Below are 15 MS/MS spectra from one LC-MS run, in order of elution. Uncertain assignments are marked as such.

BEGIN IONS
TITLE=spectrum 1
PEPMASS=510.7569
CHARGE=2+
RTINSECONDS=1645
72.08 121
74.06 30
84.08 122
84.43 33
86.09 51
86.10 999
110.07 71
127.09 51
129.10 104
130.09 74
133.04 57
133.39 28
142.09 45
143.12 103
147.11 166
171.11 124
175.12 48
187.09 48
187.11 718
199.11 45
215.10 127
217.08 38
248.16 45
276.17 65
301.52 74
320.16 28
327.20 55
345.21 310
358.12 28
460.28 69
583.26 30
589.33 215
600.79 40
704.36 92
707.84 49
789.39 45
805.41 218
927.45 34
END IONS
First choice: DVTDEALTR isolated at M+1
Estimated probability: 99%
Protein's organism: Streptomyces peucetius
Order taken from the database: D1-V2, A6-L7
Ion assignments: 72.08 immonium V, 74.06 immonium T, 86.10 immonium L/I, 175.12 y1, 187.11 a2, 215.10 b2, 217.08 int TD, 276.17 y2, 460.28 y4, 589.33 y5, 704.36 y6, 805.41 y7

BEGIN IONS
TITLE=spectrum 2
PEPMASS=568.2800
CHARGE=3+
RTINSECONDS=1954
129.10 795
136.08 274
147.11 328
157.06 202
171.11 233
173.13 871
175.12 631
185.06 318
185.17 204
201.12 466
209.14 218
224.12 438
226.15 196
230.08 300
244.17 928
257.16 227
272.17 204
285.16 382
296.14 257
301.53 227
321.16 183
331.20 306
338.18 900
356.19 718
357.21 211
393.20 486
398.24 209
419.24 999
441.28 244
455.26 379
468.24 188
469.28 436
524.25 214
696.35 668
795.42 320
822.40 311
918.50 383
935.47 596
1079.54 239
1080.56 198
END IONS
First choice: NN[Deamidated]SAHVFHVTYTSPK
Estimated probability: 65%
Competing matches: N[Deamidated]NSAHVFHVTYTSPK (35%)
Positional isomers that this scan does not fully resolve.
Ion assignments, taking the likeliest candidate: 129.10 y1-H2O, 136.08 immonium Y, 147.11 y1, 226.15 y2-H2O, 230.08 b2, 244.17 y2, 296.14 int SAH, 331.20 y3, 338.18 int HVT, 696.35 y6

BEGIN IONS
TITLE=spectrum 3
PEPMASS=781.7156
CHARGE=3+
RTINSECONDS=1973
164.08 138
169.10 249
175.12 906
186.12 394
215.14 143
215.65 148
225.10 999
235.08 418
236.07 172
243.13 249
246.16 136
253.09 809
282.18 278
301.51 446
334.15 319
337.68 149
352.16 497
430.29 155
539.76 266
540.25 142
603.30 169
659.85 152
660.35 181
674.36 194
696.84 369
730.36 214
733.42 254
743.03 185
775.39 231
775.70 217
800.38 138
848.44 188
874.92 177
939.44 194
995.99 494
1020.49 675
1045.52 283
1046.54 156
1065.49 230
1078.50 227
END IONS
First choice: N[Deamidated]HVLEQLDKADSTTDEDVRR isolated at M+1
Estimated probability: 90%
Protein's organism: Streptomyces peucetius
Order taken from the database: N1-H2, Q6-D8, K9-D11, S12-D15, E16-D17, V18-R19
Ion assignments: 175.12 y1, 215.14 int LE-CO, 215.65 y3++, 225.10 a2, 235.08 b2-H2O, 236.07 b2-NH3, 243.13 int LE, 253.09 b2, 334.15 b3-H2O, 337.68 y5++, 352.16 b3, 430.29 y3, 539.76 y9++, 674.36 y5, 696.84 y12++, 775.39 parent-H2O+++, 775.70 parent-NH3+++, 874.92 y15++, 939.44 y16++, 995.99 y17++, 1045.52 y18++, 1078.50 y9

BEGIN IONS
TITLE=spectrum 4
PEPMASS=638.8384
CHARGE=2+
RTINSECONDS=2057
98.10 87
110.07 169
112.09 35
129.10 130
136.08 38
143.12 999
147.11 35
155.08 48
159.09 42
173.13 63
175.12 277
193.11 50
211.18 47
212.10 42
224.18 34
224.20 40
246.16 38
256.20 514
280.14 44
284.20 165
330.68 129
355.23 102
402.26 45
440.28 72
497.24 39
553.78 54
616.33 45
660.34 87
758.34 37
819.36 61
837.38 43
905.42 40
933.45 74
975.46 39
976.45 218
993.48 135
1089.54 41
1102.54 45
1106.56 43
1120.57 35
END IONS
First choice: [Carbamidomethyl]-IIAFDEEARR
Estimated probability: 85%
Protein's organism: Streptomyces peucetius
Order taken from the database: F4-D5, A8-R9
Ion assignments: 112.09 immonium R-NH3, 143.12 a1, 175.12 y1, 256.20 a2, 284.20 b2, 330.68 y5++, 355.23 b3, 402.26 y3, 497.24 y8++, 553.78 y9++, 660.34 y5, 758.34 y6-NH3, 905.42 y7-NH3, 975.46 y8-H2O, 976.45 y8-NH3, 993.48 y8, 1089.54 y9-NH3, 1102.54 b9, 1106.56 y9

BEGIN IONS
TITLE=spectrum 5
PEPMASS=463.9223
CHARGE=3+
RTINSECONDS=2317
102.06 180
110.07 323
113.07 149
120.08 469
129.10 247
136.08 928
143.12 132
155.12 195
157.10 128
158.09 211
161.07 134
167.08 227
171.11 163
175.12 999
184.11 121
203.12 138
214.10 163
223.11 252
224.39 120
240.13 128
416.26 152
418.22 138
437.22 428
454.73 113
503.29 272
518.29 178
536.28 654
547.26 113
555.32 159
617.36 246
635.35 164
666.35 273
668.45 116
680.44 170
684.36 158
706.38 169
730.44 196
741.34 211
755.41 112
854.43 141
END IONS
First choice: AK[Carbamidomethyl]AAGVEAVVFDR
Estimated probability: 35%
Competing matches: [Carbamidomethyl]-AKAAGVEAVVFDR (35%)
Positional isomers that this scan does not fully resolve.
Ion assignments, taking the likeliest candidate: 102.06 immonium E, 120.08 b2-H2O++, 129.10 int GV-CO, 143.12 int AV-CO, 157.10 int GV, 158.09 y1-NH3, 171.11 int AV, 175.12 y1, 240.13 b2-NH3, 418.22 y7++, 437.22 y3, 536.28 y4, 555.32 b6, 635.35 y5, 666.35 b7-H2O, 684.36 b7, 706.38 y6, 755.41 b8

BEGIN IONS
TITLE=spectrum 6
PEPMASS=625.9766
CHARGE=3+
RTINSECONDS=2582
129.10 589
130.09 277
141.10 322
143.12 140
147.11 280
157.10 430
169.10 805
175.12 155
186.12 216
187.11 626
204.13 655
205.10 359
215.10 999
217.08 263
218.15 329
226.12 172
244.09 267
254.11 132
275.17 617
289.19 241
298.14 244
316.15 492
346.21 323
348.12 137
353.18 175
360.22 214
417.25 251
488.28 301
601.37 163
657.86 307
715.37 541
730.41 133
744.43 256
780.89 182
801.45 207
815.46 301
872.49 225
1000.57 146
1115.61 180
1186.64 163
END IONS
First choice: none found

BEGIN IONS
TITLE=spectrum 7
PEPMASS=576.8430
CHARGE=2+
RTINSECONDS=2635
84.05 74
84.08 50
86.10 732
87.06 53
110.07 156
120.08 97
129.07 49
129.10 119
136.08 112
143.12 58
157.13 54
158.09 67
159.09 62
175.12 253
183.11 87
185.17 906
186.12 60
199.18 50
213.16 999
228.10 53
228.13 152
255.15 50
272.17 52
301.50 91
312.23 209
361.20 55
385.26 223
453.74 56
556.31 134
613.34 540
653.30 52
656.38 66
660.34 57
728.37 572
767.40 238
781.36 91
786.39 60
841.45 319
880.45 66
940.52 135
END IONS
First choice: VLVLN[Deamidated]GPNLGR
Estimated probability: 99%
Protein's organism: Streptomyces peucetius
Order taken from the database: V1-L2, G6-G10
Ion assignments: 86.10 immonium L/I, 87.06 immonium N, 158.09 y1-NH3, 175.12 y1, 185.17 a2, 213.16 b2, 228.13 int NL, 312.23 b3, 613.34 y6, 728.37 y7, 841.45 y8, 940.52 y9

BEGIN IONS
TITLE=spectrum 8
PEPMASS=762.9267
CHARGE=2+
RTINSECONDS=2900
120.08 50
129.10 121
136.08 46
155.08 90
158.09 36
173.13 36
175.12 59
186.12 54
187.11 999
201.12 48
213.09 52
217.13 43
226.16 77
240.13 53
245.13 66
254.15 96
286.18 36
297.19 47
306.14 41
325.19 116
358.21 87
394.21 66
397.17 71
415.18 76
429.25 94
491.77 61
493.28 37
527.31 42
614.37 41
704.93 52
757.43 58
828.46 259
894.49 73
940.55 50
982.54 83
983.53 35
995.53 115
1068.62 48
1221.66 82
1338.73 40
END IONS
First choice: VN[Deamidated]GKPFLAPGVASVPA
Estimated probability: 80%
Ion assignments: 120.08 immonium F, 155.08 int PG, 186.12 int GK, 187.11 y2, 217.13 int PF-CO, 226.16 int KP, 245.13 int PF, 254.15 int PGV, 286.18 y3, 325.19 int APGV, 358.21 int PFL, 429.25 int PFLA, 491.77 b10++, 757.43 b7, 828.46 b8, 982.54 b10, 1221.66 b13-H2O

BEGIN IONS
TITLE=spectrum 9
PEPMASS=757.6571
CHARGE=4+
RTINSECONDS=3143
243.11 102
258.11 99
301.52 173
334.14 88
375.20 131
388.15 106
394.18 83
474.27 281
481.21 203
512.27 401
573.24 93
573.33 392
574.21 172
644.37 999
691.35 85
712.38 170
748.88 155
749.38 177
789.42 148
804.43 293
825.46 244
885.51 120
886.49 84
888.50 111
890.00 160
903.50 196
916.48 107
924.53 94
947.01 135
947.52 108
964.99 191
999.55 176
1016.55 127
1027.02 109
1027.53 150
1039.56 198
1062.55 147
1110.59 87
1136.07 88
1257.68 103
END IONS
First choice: AQGHSPLLVAC[Carbamidomethyl]DLQRPNAVNQLAVVAER isolated at M+1
Estimated probability: 99%
Order taken from the database: A1-H4, P6-L7, D12-A18, Q21-L22, A26-R28
Ion assignments: 243.11 int NQ, 375.20 y3, 394.18 b4, 474.27 y4, 481.21 b5, 573.33 y5, 644.37 y6, 691.35 b7, 804.43 b8, 885.51 y8, 886.49 b9-NH3, 903.50 b9, 947.01 y17++, 964.99 b18++, 999.55 y9, 1027.02 y18++, 1027.53 y18++ isotope, 1062.55 y19++

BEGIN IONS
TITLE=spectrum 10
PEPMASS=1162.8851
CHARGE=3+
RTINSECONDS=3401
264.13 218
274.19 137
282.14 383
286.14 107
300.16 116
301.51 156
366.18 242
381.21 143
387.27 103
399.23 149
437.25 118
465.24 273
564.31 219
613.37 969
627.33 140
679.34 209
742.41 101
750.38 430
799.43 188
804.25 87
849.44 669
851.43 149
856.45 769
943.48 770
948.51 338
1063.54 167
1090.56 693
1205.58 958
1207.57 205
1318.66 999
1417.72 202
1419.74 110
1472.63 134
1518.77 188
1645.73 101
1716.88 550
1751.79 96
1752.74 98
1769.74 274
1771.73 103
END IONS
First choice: LDHVVDAVVDSGDC[Carbamidomethyl]GTEPTTVIDFSGGEPEIVR isolated at M+1
Estimated probability: 99%
Order taken from the database: L1-H3, S11-G12, D13-E17, P18-T19, P29-E30, V32-R33
Ion assignments: 274.19 y2, 282.14 int PTT-H2O, 286.14 int VDA, 300.16 int PTT, 366.18 b3, 387.27 y3, 399.23 int PTTV, 465.24 b4, 564.31 b5, 613.37 y5, 627.33 int PTTVID, 679.34 b6, 742.41 y6, 750.38 b7, 799.43 y7, 849.44 b8, 856.45 y8, 943.48 y9, 948.51 b9, 1063.54 b10, 1090.56 y10, 1205.58 y11, 1207.57 b12, 1318.66 y12, 1417.72 y13, 1518.77 y14, 1716.88 y16, 1769.74 b17

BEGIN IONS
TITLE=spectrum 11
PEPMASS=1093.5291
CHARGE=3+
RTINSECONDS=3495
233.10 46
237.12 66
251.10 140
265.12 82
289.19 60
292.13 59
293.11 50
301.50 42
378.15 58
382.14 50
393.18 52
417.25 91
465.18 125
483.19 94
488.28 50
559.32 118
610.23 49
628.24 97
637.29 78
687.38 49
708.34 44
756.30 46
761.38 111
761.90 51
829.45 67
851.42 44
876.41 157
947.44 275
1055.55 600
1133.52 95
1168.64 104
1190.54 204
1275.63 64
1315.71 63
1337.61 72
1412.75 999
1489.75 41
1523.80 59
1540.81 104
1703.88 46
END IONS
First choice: TLPTETAHPELEGLGTYEFGWADSDAAGAAAK isolated at M+2
Estimated probability: 90%
Order taken from the database: T1-H8, P9-L14, G15-E18, S24-D25, G28-A29, A30-K32
Ion assignments: 289.19 y3, 417.25 y5, 488.28 y6, 559.32 y7, 637.29 int PTETAH, 761.38 y9, 851.42 b8, 876.41 y10, 947.44 y11, 1133.52 y12, 1190.54 y13, 1337.61 y14, 1489.75 b14

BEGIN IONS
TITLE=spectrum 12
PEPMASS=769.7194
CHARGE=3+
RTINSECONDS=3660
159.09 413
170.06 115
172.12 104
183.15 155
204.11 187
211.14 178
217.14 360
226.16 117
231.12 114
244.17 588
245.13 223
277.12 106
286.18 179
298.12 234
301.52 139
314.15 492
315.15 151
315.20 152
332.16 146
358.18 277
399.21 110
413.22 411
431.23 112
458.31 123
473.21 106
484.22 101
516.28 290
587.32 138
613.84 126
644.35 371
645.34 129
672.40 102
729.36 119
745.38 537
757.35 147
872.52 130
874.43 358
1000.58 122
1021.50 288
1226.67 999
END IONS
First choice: MLSVVPLM[Oxidation]N[Deamidated]GGGLFETGAGGSAPK
Estimated probability: 90%
Protein's organism: Streptomyces peucetius
Order taken from the database: M1-L2, V5-L13, G19-S21, P23-K24
Ion assignments: 183.15 int PL-CO, 211.14 int PL, 217.14 a2, 226.16 y2-H2O, 244.17 y2, 245.13 b2, 277.12 int FE, 286.18 int SVV, 314.15 b3-H2O, 315.20 y3, 332.16 b3, 358.18 int PLM[Oxidation], 413.22 b4-H2O, 431.23 b4, 473.21 int PLM[Oxidation]N[Deamidated], 516.28 y6, 587.32 y7, 644.35 y8, 745.38 y9, 874.43 y10, 1021.50 y11

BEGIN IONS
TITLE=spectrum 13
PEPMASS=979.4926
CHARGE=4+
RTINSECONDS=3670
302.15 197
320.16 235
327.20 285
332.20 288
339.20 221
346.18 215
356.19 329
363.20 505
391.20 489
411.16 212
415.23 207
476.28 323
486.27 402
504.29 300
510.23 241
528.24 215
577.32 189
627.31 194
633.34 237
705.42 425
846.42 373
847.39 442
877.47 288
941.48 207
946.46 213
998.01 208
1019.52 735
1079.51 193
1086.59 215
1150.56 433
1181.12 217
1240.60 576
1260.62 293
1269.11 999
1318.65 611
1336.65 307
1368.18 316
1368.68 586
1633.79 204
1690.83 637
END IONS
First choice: ATAFLFGDGAGAVVVGPSEEPHIGPTVWGSEGDKSETIK isolated at M+2
Estimated probability: 90%
Protein's organism: Streptomyces peucetius
Order taken from the database: A1-F4, F6-A12, P17-E20, P21-I23, P25-V27, G29-E31, G32-D33, S35-K39
Ion assignments: 302.15 int TAF-H2O, 320.16 int TAF, 327.20 int GAVV, 332.20 int AFL, 363.20 a4, 391.20 b4, 476.28 a5, 486.27 b5-H2O, 504.29 b5, 577.32 y5, 633.34 b6-H2O, 705.42 y6, 846.42 y24+++, 877.47 y8, 1019.52 y19++, 1079.51 b12, 1150.56 y11, 1240.60 y23++, 1260.62 y24-NH3++, 1269.11 y24++, 1318.65 y25++, 1336.65 y12, 1368.18 y26++, 1368.68 y26++ isotope, 1633.79 y15, 1690.83 y16

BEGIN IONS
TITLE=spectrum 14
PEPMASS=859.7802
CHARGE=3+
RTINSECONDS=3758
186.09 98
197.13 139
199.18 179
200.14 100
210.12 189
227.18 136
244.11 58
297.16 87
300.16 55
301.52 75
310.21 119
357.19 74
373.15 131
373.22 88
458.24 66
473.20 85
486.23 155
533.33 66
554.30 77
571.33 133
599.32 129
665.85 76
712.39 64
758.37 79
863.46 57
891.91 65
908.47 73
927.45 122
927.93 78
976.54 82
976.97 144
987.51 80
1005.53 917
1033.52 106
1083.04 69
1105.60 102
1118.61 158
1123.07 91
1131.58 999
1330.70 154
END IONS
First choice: NAKPVIVATQMMESMITNSRPTR isolated at M+2
Estimated probability: 90%
Protein's organism: Streptomyces peucetius
Order taken from the database: N1-A2, T9-R20, P21-R23
Ion assignments: 186.09 b2, 297.16 b3-NH3, 310.21 int PVI, 357.19 y6-NH3++, 373.22 y3, 599.32 y5-NH3, 712.39 y6-H2O, 891.91 y15++, 927.45 y16++, 976.97 y17++, 1033.52 y18++, 1083.04 y19++, 1123.07 y20-NH3++, 1131.58 y20++

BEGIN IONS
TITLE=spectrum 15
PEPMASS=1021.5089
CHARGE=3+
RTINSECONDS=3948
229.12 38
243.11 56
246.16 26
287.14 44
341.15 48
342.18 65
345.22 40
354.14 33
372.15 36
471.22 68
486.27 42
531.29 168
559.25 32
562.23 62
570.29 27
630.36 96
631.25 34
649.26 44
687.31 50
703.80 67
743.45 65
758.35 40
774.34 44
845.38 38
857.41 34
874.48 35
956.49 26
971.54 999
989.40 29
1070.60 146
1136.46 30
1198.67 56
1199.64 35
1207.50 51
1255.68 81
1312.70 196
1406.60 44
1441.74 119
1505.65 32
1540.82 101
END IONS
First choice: AQSSGMSP[Oxidation]DQFAQAVVEGGQVPMLVGEVAR isolated at M+1
Estimated probability: 65%
Competing matches: AQSSGM[Oxidation]SPDQFAQAVVEGGQVPMLVGEVAR isolated at M+1 (20%)
Positional isomers that this scan does not fully resolve.
Protein's organism: Streptomyces peucetius
Ion assignments, taking the likeliest candidate: 229.12 int VE, 243.11 int GGQ, 246.16 y2, 287.14 b3, 345.22 y3, 372.15 int EGGQ, 486.27 y9++, 531.29 y5, 562.23 b6, 630.36 y6, 631.25 b7-H2O, 649.26 b7, 743.45 y7, 874.48 y8, 971.54 y9, 1070.60 y10, 1198.67 y11, 1255.68 y12, 1312.70 y13, 1441.74 y14, 1540.82 y15

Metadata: Species sampled: Streptomyces peucetius subsp. caesius. Proteins were proteolysed with trypsin. Acquired on Q Exactive HF with HCD.